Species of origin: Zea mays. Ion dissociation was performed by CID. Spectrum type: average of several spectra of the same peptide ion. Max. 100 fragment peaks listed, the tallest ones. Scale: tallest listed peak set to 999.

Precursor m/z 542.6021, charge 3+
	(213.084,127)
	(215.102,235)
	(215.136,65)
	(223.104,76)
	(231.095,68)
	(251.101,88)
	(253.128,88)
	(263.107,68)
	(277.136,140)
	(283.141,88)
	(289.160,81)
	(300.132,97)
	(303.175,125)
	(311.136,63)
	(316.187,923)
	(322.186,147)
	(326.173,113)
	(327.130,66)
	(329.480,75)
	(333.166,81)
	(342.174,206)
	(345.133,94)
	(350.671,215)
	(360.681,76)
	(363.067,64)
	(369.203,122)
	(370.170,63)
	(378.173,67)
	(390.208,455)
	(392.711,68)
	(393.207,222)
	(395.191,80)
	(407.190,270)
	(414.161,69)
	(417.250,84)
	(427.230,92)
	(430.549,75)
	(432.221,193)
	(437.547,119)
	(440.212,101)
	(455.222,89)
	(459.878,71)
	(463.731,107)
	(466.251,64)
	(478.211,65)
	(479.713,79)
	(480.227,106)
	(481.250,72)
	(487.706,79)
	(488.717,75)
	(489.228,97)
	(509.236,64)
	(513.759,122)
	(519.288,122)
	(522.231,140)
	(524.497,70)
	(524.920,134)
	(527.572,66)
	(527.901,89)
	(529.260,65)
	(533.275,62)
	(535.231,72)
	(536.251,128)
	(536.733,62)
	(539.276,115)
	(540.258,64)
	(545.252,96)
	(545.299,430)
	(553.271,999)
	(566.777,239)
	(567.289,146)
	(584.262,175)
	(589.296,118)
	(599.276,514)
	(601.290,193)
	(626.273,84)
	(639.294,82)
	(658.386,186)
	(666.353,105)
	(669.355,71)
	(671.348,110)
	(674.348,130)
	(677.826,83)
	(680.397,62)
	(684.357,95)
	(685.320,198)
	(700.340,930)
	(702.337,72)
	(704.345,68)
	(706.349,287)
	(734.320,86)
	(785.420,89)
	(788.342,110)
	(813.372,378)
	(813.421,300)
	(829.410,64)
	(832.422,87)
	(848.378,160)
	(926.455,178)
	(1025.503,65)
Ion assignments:
289.160	y2
390.208	y3
553.271	y4
277.136	y4++
700.340	y5
350.671	y5++
813.421	y6
1025.503	y8
706.349	y12++
215.102	b2
601.290	b6
813.372	b8
407.190	b8++
926.455	b9
463.731	b9++
536.251	y4-NH3
584.262	b6-NH3
455.222	b9-NH3++
326.173	int. PDI
327.130	int. NPD
414.161	int. SNPD
427.230	int. KSNP
440.212	int. NPDI
Proposed peptides:
1. DVGKSNPDIFYTNR, 99%
PTMs: none
Chemical formula: C71H108N20O24
Calculated monoisotopic mass: 1624.7845 Da
Matched intensity: 38%
Species: Zea mays